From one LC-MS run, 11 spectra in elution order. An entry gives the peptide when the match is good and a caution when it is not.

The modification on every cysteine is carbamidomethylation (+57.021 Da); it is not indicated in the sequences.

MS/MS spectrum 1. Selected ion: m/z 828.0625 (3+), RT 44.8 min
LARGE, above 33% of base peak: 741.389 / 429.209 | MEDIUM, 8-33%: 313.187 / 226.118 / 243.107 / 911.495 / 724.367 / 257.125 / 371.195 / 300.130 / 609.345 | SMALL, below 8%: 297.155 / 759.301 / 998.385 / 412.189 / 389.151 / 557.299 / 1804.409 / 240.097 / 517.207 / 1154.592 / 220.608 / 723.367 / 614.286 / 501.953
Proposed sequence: GGQGSDPDTGDGAGLMVQIPDAFFK at M+2
Chance of being right: 0.50
What each peak is:
724.367  y_6
243.107  b_3
300.130  b_4

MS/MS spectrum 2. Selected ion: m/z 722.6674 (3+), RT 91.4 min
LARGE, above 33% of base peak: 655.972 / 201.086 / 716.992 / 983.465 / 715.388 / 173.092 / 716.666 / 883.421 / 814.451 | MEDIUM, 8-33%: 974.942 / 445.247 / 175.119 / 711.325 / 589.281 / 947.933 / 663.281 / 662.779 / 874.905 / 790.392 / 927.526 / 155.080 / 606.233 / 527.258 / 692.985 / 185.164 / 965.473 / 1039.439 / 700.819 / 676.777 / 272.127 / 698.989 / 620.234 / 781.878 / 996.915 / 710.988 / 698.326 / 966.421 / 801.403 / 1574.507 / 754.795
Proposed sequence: AEAEGEGQQGMLLVGNVGVNR with a calcium ion in place of two protons (+37.947 Da); the site is not settled
Chance of being right: 0.40
What each peak is:
175.119  y_1
445.247  y_4
715.388  y_7
814.451  y_8
927.526  y_9
883.421  y_17^2+
947.933  y_18^2+
983.465  y_19^2+
655.972  y_19^3+
698.989  y_20^3+
201.086  b_2
272.127  b_3
874.905  y_17-17^2+
974.942  y_19-17^2+
173.092  a_2
716.666  precursor-18^3+
716.992  precursor-17^3+

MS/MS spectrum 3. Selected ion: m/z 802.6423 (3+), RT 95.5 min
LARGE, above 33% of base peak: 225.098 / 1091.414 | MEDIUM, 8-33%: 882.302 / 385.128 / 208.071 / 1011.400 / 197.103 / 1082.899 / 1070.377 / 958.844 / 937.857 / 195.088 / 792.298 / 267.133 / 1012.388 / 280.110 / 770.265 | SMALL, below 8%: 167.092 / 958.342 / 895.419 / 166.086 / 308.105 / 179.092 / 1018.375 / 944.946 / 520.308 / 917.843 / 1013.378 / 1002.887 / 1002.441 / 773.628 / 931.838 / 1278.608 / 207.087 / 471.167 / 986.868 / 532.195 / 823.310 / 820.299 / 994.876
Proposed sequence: SHCFYQPTAETCENVYNTF, carrying a calcium ion in place of two protons (+37.947 Da) at an undetermined site
Chance of being right: 0.90
What each peak is:
166.086  y_1
267.133  y_2
773.628  y_18^3+
225.098  b_2
385.128  b_3
532.195  b_4
823.310  b_6
882.302  b_14^2+
931.838  b_15^2+
1013.378  b_16^2+
207.087  b_2-18
197.103  a_2
280.110  internal CF-28
308.105  internal CF
471.167  internal CFY

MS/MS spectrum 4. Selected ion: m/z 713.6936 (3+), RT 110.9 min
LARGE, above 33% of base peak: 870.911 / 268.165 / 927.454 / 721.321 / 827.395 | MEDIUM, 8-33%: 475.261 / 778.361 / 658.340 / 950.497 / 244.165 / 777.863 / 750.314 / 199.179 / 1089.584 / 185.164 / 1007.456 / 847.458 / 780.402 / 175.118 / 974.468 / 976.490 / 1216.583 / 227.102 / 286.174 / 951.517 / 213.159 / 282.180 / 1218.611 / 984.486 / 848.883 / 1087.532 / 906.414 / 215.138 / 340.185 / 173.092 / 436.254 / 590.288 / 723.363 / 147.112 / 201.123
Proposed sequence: ATIISVIPSIDTGVCDAQTR plus a sodium ion in place of a proton (+21.982 Da), site not determined
Chance of being right: 0.90
What each peak is:
175.118  y_1
475.261  y_4
590.288  y_5
750.314  y_6
906.414  y_8
1007.456  y_9
721.321  y_13^2+
777.863  y_14^2+
827.395  y_15^2+
870.911  y_16^2+
927.454  y_17^2+
173.092  b_2
286.174  b_3
268.165  b_3-18
185.164  internal VI-28
201.123  internal IS
213.159  internal VI
215.138  internal TI
778.361  y_14^2+ isotope

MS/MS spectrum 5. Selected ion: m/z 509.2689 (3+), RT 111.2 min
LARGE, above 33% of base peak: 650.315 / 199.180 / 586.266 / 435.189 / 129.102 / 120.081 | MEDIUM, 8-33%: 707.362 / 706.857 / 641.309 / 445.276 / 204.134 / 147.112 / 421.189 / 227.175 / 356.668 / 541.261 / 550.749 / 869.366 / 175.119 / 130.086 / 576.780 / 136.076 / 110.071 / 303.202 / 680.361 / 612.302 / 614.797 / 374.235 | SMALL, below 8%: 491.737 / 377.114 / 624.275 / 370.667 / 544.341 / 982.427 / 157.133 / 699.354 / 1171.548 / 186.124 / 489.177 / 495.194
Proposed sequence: LIAFQEEIVAAVGK with a calcium ion in place of two protons (+37.947 Da); the site is not settled
Chance of being right: 0.90
What each peak is:
147.112  y_1
204.134  y_2
303.202  y_3
374.235  y_4
544.341  y_6
541.261  y_10^2+
614.797  y_11^2+
650.315  y_12^2+
706.857  y_13^2+
227.175  b_2
445.276  b_4
869.366  b_7
129.102  y_1-18
130.086  y_1-17
186.124  y_2-18
641.309  y_12-18^2+
199.180  a_2
120.081  F immonium
707.362  y_13^2+ isotope

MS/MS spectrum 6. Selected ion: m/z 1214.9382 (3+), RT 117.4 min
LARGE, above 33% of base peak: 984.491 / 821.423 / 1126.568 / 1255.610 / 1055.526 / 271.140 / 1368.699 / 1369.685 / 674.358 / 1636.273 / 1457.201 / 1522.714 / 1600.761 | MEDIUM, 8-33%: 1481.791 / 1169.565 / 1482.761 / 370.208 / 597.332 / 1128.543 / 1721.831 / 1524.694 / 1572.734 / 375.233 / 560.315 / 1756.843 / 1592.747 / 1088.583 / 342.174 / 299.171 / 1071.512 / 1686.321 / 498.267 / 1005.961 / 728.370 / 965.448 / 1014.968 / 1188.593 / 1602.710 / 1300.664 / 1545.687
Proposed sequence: AQAVAGVMGGAESEVRDDTTTILLEAAYFNGQTVR at M+2
Chance of being right: 0.90
Mods: none | Monoisotopic mass: 3639.7839 Da | Bond coverage: 16 of 34
What each peak is:
375.233  y_3
560.315  y_5
674.358  y_6
821.423  y_7
984.491  y_8
1055.526  y_9
1126.568  y_10
1255.610  y_11
1368.699  y_12
1481.791  y_13
1457.201  y_27^2+
1522.714  y_28^2+
1600.761  y_30^2+
1636.273  y_31^2+
271.140  b_3
370.208  b_4
498.267  b_6
597.332  b_7
728.370  b_8
1014.968  b_21-18^2+
1071.512  b_22-18^2+
1128.543  b_23-17^2+
299.171  internal QAV

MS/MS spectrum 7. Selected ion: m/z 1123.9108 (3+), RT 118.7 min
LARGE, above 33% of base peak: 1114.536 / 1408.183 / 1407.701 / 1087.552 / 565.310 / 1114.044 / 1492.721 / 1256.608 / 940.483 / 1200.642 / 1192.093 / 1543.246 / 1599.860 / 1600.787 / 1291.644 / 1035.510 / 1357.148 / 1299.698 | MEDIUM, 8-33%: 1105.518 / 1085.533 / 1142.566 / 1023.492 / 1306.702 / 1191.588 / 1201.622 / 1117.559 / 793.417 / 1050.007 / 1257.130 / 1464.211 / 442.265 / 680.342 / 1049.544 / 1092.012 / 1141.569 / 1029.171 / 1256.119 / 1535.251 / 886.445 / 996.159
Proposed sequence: VALTGLTMAEHFRDVQGQDVLFFIDNIYR at M+1
Chance of being right: 0.99
Mods: none | Monoisotopic mass: 3367.7023 Da | Bond coverage: 16 of 28
What each peak is:
565.310  y_4
680.342  y_5
793.417  y_6
940.483  y_7
1087.552  y_8
1200.642  y_9
1299.698  y_10
1049.544  y_17^2+
1191.588  y_19^2+
1256.119  y_20^2+
1291.644  y_21^2+
1357.148  y_22^2+
1407.701  y_23^2+
1464.211  y_24^2+
1492.721  y_25^2+
1543.246  y_26^2+
1029.171  y_26^3+
442.265  b_5
1035.510  b_19^2+
1141.569  b_21^2+
1117.559  precursor-18^3+
1192.093  y_19^2+ isotope

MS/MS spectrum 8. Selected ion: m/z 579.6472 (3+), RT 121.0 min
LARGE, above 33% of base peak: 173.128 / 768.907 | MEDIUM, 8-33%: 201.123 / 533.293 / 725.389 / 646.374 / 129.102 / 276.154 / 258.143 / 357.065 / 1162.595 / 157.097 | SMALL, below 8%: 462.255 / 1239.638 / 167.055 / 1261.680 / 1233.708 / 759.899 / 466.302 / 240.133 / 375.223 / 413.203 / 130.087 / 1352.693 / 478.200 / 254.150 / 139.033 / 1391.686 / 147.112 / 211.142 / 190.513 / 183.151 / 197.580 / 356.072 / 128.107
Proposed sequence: TVSPLDIETIIASVEK plus a sodium ion in place of a proton (+21.982 Da), site not determined
Chance of being right: 0.90
What each peak is:
147.112  y_1
276.154  y_2
375.223  y_3
462.255  y_4
533.293  y_5
646.374  y_6
1239.638  y_11
725.389  y_13^2+
768.907  y_14^2+
201.123  b_2
129.102  y_1-18
130.087  y_1-17
258.143  y_2-18
759.899  y_14-18^2+
173.128  a_2
211.142  internal PL

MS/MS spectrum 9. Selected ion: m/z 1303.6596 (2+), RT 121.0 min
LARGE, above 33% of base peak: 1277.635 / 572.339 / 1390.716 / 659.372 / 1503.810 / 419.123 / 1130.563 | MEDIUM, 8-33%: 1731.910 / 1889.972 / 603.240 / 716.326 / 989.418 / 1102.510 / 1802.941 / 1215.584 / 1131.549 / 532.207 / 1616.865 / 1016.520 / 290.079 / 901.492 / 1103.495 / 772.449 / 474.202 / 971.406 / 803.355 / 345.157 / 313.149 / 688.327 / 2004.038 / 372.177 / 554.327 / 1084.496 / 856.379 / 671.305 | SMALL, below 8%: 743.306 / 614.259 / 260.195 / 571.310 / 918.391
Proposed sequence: ALCEELSADLLIFNDELSPSQLK at M+1
Chance of being right: 0.99
Mods: only the fixed ones | Monoisotopic mass: 2604.2993 Da | Bond coverage: 17 of 22
What each peak is:
260.195  y_2
572.339  y_5
659.372  y_6
772.449  y_7
901.492  y_8
1016.520  y_9
1130.563  y_10
1277.635  y_11
1390.716  y_12
1503.810  y_13
1616.865  y_14
1731.910  y_15
1802.941  y_16
1889.972  y_17
345.157  b_3
474.202  b_4
603.240  b_5
716.326  b_6
803.355  b_7
989.418  b_9
1102.510  b_10
1215.584  b_11
554.327  y_5-18
856.379  b_8-18
971.406  b_9-18
1084.496  b_10-18
688.327  a_6
290.079  internal CE
313.149  internal PSQ
372.177  internal EEL
419.123  internal CEE
532.207  internal LCEE

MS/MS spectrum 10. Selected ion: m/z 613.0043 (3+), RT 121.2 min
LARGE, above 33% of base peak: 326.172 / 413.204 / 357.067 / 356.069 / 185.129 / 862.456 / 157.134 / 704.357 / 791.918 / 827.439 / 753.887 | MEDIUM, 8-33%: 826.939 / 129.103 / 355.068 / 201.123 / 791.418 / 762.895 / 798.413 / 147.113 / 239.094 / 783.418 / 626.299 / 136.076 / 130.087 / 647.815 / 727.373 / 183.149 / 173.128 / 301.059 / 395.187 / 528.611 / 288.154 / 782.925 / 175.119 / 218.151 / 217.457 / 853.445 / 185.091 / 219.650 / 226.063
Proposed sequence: LAAPLIFWENTLVIAK with a calcium ion in place of two protons (+37.947 Da) (unlocalised)
Chance of being right: 0.40
What each peak is:
147.113  y_1
218.151  y_2
791.418  y_13^2+
826.939  y_14^2+
862.456  y_15^2+
185.129  b_2
129.103  y_1-18
130.087  y_1-17
201.123  y_2-17
853.445  y_15-18^2+
157.134  a_2
791.918  y_13^2+ isotope
827.439  y_14^2+ isotope

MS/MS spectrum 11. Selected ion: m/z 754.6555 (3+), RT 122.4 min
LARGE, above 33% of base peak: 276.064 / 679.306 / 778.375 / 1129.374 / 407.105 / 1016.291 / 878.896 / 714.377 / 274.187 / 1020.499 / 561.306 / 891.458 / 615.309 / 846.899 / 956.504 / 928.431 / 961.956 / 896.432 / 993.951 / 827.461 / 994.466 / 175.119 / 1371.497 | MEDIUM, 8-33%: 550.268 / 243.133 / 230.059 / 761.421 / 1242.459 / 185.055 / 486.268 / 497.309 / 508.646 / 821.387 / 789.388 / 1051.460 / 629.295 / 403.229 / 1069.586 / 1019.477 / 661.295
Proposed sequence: CDMVDDEELLELVEM[Oxidation]EVR plus a sodium ion in place of a proton (+21.982 Da), site not determined
Chance of being right: 0.90
What each peak is:
175.119  y_1
274.187  y_2
403.229  y_3
550.268  y_4
679.306  y_5
778.375  y_6
891.458  y_7
1020.499  y_8
821.387  y_13^2+
878.896  y_14^2+
928.431  y_15^2+
993.951  y_16^2+
1051.460  y_17^2+
276.064  b_2
407.105  b_3
1016.291  b_8
1129.374  b_9
1242.459  b_10
1371.497  b_11
486.268  y_4-64
615.309  y_5-64
661.295  y_5-18
714.377  y_6-64
827.461  y_7-64
956.504  y_8-64
1069.586  y_9-64
789.388  y_13-64^2+
846.899  y_14-64^2+
896.432  y_15-64^2+
961.956  y_16-64^2+
243.133  internal EL

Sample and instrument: The specimen is from Bacillus atrophaeus ATCC 9372. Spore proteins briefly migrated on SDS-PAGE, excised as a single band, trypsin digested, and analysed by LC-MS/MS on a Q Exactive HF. Sample conditions: strain: ATCC 9372; material: spores; extract: SDS-PAGE single band, trypsin digest. Proteolytic enzyme: trypsin. The mass spectrometer was Q Exactive HF.